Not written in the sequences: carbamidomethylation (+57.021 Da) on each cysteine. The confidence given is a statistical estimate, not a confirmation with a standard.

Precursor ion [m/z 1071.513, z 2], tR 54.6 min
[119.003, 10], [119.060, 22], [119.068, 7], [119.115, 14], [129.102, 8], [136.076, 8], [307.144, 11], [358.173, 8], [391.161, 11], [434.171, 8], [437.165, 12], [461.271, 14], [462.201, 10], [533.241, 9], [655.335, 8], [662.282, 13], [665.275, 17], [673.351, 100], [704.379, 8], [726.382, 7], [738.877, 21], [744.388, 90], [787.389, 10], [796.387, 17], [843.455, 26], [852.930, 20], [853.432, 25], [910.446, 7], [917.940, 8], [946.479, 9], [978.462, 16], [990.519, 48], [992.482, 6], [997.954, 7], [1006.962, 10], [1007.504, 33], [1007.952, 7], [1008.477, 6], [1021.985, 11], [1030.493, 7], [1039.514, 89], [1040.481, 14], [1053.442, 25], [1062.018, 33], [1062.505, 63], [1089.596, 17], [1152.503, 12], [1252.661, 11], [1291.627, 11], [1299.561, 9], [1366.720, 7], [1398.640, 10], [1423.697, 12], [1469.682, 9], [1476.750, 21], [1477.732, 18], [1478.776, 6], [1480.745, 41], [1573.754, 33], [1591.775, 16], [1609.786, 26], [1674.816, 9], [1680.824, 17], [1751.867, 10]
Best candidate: VSGM[Oxidation]AAEGGNYVFVAPDKEGK (confidence 99%)
Mods: oxidation on M4; Chemical formula: C93H144N24O32S; Calculated mass: 2141.0099 Da; Matched intensity: 63%; Bond coverage: 14 of 20; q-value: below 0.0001; Residues the ladder does not order: G3-M4, P16-D17, K18-K21
Marked peaks:
* 461.271 = y4
* 673.351 = y6
* 744.388 = y7
* 843.455 = y8
* 990.519 = y9
* 1089.596 = y10
* 1252.661 = y11
* 1366.720 = y12
* 1480.745 = y14
* 1609.786 = y15
* 1680.824 = y16
* 1751.867 = y17
* 978.462 = y19^2
* 1021.985 = y20^2
* 391.161 = b4
* 462.201 = b5
* 533.241 = b6
* 662.282 = b7
* 1053.442 = b11
* 1152.503 = b12
* 1299.561 = b13
* 1398.640 = b14
* 1469.682 = b15
* 129.102 = y1-18
* 655.335 = y6-18
* 726.382 = y7-18
* 1591.775 = y15-18
* 796.387 = y15-18^2
* 1039.514 = precursor-64^2
* 1062.505 = precursor-18^2
* 136.076 = imm(Y)

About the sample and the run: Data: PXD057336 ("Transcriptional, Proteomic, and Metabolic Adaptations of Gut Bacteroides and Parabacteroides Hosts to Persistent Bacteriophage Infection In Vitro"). The proteins were cleaved with trypsin. Instrument used: Orbitrap Exploris 480. Fragmentation used: HCD.